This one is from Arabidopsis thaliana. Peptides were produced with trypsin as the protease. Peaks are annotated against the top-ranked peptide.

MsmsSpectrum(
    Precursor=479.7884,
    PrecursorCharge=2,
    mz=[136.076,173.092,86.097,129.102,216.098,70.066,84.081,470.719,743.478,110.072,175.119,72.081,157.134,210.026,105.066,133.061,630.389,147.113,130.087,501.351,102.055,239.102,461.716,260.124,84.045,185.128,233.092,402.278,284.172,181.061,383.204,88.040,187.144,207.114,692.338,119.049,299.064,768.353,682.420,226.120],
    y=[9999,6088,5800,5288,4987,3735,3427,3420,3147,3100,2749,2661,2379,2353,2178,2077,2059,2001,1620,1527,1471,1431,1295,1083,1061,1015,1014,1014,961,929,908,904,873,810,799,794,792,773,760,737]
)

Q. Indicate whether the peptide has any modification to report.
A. No, there is none to report.

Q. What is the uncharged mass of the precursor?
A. 957.562 Da, the result of (m/z minus 1.00728) times 2.

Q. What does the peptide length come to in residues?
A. 8 residues long.

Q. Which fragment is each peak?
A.
ion	m/z
imm. V	72.081
imm. E-H2O	84.045
imm. K-NH3	84.081
imm. L/I	86.097
imm. E	102.055
y1	175.119
b2	216.098
y3	402.278
y4	501.351
y5	630.389
y6	743.478

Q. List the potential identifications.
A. SQLEVVKR (prob. 99%)